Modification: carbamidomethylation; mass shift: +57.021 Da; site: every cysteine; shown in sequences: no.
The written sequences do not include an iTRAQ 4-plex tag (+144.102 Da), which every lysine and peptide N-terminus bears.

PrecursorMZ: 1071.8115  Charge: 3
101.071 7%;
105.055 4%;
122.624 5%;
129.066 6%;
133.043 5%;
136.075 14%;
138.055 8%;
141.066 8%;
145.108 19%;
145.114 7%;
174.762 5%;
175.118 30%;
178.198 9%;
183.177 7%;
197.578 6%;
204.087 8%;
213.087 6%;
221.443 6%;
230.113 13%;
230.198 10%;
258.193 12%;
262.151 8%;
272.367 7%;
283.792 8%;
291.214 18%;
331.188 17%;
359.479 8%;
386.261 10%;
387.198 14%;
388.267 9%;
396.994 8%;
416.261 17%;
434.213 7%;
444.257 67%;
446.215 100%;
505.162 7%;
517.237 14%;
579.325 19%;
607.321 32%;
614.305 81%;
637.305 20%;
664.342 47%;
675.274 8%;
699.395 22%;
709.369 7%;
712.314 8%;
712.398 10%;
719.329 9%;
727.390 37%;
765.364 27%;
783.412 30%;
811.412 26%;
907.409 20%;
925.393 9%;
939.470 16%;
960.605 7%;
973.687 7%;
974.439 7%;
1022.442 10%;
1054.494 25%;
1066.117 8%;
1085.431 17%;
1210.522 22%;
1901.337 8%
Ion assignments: y1 175.118, b6 765.364, y12 1210.522, y9 907.409, b5 637.305, whole tag 145.108, b8 1085.431, Imm-Y 136.075, y3 387.198, y10 1022.442, b7 925.393, y7 719.329, b3-H2O 434.213, Imm-Q 101.071, Imm-C(cam) 133.043
Candidate sequences:
* YGSGQQCCYTAAGTQLLTSDSTSGSTPDR - 90%
PTMs: only the fixed ones
Monoisotopic mass: 3212.4108 Da
Matched intensity: 22%
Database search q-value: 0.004
From protein: Sushi domain-containing protein 2 (Susd2, Q9DBX3)
Residues: 357-385
Organism: Mus musculus
Measured neutral mass: 3212.413 Da
Stretches of unproven order: Y1-Q5, Y9-L17, T18-S19, S21-T22, S23-T26, P27-D28

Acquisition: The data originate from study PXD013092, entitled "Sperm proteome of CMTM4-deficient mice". Organism: Mus musculus. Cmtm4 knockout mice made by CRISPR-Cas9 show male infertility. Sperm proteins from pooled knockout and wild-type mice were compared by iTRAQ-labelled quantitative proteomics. Recorded for this sample: material: sperm; itraq mix: Cmtm4 knockout and wild type. Digested with trypsin. The instrument used was Q Exactive.